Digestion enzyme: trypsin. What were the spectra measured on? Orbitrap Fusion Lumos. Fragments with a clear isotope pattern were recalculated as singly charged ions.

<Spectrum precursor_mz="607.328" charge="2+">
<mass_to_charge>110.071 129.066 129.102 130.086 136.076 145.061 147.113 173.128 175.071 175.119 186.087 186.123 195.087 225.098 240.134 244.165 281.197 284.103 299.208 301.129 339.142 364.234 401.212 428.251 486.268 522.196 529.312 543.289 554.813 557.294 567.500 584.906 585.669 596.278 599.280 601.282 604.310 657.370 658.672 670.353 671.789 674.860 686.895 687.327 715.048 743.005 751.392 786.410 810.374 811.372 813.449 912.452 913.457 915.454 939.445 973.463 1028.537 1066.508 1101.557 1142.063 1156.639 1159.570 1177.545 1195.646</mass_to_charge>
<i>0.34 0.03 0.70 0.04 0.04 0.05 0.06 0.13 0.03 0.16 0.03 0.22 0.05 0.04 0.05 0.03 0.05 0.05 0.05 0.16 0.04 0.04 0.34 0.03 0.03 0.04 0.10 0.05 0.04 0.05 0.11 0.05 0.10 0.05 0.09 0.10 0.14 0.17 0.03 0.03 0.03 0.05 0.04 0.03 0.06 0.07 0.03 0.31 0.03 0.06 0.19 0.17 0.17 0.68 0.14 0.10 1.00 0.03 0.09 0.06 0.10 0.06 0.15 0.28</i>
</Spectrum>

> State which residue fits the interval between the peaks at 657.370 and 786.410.
gap=129.040; residue=glutamate (E); residue mass=129.043

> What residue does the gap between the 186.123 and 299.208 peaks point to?
Here the gap is 113.085, a match for leucine or isoleucine (L/I) with its residue mass of 113.084.

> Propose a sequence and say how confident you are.
1. GKLEEQKPER (0.99)

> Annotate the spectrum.
175.119 [y1], 186.123 [b2], 281.197 [b3-H2O], 299.208 [b3], 401.212 [y3], 428.251 [b4], 529.312 [y4], 557.294 [b5], 657.370 [y5], 786.410 [y6], 813.449 [b7], 915.454 [y7], 1028.537 [y8], 1156.639 [y9]

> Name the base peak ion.
It is y8 at m/z 1028.537: the last 8 residues (LEEQKPER), charge 1+.